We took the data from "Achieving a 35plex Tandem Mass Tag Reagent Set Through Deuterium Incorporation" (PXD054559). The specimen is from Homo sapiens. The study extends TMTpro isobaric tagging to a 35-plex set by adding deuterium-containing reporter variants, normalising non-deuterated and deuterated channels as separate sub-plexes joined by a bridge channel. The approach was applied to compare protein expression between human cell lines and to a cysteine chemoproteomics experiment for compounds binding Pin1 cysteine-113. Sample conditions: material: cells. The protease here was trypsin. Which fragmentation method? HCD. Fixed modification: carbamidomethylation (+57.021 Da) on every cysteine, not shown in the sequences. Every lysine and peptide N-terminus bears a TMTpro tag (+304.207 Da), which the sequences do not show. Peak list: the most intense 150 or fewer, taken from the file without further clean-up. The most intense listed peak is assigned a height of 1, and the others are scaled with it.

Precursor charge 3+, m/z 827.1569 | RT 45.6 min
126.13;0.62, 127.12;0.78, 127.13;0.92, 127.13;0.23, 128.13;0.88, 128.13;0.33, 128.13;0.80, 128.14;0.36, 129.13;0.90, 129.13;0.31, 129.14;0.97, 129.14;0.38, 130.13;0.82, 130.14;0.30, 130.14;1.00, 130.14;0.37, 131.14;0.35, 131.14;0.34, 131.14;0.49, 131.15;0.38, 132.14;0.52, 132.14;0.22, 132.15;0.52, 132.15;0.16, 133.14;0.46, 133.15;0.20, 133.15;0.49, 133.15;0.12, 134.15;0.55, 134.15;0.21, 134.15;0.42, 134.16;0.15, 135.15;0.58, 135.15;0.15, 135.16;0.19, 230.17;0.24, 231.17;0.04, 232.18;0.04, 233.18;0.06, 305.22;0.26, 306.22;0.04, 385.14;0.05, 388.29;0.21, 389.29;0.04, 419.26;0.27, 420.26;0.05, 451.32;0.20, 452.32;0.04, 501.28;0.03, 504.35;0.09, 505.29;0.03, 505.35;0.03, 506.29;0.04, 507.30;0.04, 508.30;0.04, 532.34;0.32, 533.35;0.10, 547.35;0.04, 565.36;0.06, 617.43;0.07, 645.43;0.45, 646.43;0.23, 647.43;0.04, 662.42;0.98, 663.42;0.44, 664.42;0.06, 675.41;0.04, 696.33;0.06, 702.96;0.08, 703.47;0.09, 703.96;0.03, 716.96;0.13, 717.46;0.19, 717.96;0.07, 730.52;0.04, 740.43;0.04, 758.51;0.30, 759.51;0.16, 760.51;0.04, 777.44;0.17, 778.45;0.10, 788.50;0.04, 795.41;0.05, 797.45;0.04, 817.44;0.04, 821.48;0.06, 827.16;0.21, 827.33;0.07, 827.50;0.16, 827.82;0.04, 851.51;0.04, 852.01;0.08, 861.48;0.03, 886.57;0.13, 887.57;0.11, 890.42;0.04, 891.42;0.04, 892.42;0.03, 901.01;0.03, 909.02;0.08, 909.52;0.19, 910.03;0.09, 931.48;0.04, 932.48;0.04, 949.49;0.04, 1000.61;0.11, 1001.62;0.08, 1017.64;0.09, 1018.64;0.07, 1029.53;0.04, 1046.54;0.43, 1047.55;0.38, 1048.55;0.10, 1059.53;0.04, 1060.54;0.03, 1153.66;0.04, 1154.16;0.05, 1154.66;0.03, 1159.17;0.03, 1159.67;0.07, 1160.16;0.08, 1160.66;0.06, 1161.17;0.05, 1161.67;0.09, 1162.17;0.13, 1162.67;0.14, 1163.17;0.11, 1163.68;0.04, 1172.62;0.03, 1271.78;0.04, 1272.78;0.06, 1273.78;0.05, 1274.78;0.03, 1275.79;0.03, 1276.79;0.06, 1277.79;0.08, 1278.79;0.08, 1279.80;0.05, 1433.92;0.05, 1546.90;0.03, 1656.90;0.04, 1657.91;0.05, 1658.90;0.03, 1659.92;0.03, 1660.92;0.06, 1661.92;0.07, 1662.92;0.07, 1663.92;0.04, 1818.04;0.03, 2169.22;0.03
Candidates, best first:
1. NLLIQNKPGDDPNK isolated at M+1 (90%)
Formula: C91[13C]21H187N23[15N]6O32; Explained intensity: 85%; Bond coverage: 12 of 13; Taxon: Homo sapiens
Fragment annotation: 126.13 = reporter | 127.12 = reporter | 127.13 = reporter | 127.13 = reporter | 128.13 = reporter | 128.13 = reporter | 128.13 = reporter | 128.14 = reporter | 129.13 = reporter | 129.13 = reporter | 129.14 = reporter | 129.14 = reporter | 130.13 = reporter | 130.14 = reporter | 130.14 = reporter | 130.14 = reporter | 131.14 = reporter | 131.14 = reporter | 131.14 = reporter | 131.15 = reporter | 132.14 = reporter | 132.14 = reporter | 132.15 = reporter | 132.15 = reporter | 133.14 = reporter | 133.15 = reporter | 133.15 = reporter | 133.15 = reporter | 134.15 = reporter | 134.15 = reporter | 134.15 = reporter | 134.16 = reporter | 135.15 = reporter | 135.15 = reporter | 135.16 = reporter | 305.22 = intact tag | 306.22 = intact tag iso1 | 385.14 = int. PGDD | 419.26 = b1 | 420.26 = b1 iso1 | 451.32 = y1 | 452.32 = y1 iso1 | 504.35 = a2 | 505.35 = a2 iso1 | 532.34 = b2 | 533.35 = b2 iso1 | 547.35 = y2-H2O | 565.36 = y2 | 617.43 = a3 | 645.43 = b3 | 646.43 = b3 iso1 | 647.43 = b3 iso2 | 662.42 = y3 | 663.42 = y3 iso1 | 664.42 = y3 iso2 | 675.41 = int. QNK | 716.96 = b7++ | 717.46 = b7++ iso1 | 717.96 = b7++ iso2 | 730.52 = a4 | 758.51 = b4 | 759.51 = b4 iso1 | 760.51 = b4 iso2 | 777.44 = y4 | 778.45 = y4 iso1 | 788.50 = int. IQNK | 851.51 = b10++ | 852.01 = b10++ iso1 | 886.57 = b5 | 887.57 = b5 iso1 | 909.02 = b11++ | 909.52 = b11++ iso1 | 910.03 = b11++ iso2 | 931.48 = y6-H2O | 932.48 = y6-H2O iso1 | 949.49 = y6 | 1000.61 = b6 | 1001.62 = b6 iso1 | 1029.53 = y7-NH3 | 1046.54 = y7 | 1047.55 = y7 iso1 | 1048.55 = y7 iso2